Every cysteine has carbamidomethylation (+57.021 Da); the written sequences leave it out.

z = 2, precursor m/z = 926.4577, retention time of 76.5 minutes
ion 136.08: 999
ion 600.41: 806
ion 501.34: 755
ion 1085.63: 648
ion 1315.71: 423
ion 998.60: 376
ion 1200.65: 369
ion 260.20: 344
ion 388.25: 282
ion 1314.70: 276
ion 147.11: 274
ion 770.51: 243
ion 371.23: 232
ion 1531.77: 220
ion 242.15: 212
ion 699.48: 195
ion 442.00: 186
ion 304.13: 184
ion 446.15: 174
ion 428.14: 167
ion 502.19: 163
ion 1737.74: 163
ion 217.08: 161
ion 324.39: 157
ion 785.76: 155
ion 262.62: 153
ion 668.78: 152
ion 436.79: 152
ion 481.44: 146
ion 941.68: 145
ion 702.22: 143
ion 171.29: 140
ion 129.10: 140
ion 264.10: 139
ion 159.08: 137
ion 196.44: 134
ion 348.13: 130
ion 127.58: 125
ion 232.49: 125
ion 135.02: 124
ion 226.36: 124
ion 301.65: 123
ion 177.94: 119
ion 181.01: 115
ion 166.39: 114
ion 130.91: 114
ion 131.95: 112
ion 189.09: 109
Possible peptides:
1. ASYDTNDSGGNAVVLQLK (99%)
Mods: none
Chemical formula: C78H126N22O30
Monoisotopic mass: 1850.9010 Da
Mass error: -0.1 ppm
Matched intensity: 66%
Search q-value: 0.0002
From protein: Complement C1q-like protein 4 (LOC115589657, A0A671W0R3)
Protein positions: 120-137
Neutral mass: 1850.901 Da
Explained peaks: y1 = 147.11; y2 = 260.20; y3 = 388.25; y4 = 501.34; y5 = 600.41; y6 = 699.48; y7 = 770.51; y10 = 998.60; y11 = 1085.63; y12 = 1200.65; y13 = 1314.70; b2 = 159.08; y1-H2O = 129.10; y3-NH3 = 371.23; b3-H2O = 304.13; int. DT-CO = 189.09; int. DT = 217.08; int. LQ = 242.15; int. DTND = 446.15; imm. Y = 136.08; y13 iso1 = 1315.71

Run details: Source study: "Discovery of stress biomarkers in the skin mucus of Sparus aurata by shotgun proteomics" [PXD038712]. Organism of origin: Sparus aurata. Sample conditions: material: skin mucus; treatment: hypoxia. Enzyme used for proteolysis: trypsin. Instrument: Q Exactive.